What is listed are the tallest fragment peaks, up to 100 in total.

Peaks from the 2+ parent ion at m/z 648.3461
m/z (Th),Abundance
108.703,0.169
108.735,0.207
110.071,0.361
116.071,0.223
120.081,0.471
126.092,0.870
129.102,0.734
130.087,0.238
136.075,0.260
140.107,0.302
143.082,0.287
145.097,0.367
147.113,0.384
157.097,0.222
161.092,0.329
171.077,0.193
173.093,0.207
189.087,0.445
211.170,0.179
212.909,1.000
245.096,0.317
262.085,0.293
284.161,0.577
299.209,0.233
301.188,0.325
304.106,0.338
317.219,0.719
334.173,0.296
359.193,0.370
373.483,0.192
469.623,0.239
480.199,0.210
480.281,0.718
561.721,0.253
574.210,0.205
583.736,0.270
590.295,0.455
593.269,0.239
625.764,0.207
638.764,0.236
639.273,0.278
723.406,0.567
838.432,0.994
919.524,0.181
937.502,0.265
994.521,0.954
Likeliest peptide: STIGVDGSVYK(+42.01)K
Match probability: 99%
Molecular formula: C57H94N14O20
Calculated monoisotopic mass: 1294.6769 Da
Error: +0.6 ppm
Bond coverage: 8 of 11
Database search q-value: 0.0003
Taxon: Mus musculus
Stretches of unproven order: S1-T2, G7-V9
Fragment annotation: 126.092: K(ac)-NH3 immonium, 129.102: y1-H2O, 130.087: y1-NH3, 136.075: Y immonium, 147.113: y1, 157.097: internal GV, 161.092: a2, 171.077: b2-H2O, 189.087: b2, 284.161: b3-H2O, 299.209: y2-H2O, 317.219: y2, 359.193: b4, 480.281: y3, 723.406: y6, 838.432: y7, 937.502: y8, 994.521: y9

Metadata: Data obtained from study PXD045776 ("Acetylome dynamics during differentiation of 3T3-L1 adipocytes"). The sample comes from Mus musculus. Experimental condition: strain: 3T3-L1; material: differentiating adipocyte cells; extract: acetyl-lysine peptide immunoaffinity enrichment. The sample was digested using trypsin. Measurements were performed with Q Exactive HF as the instrument.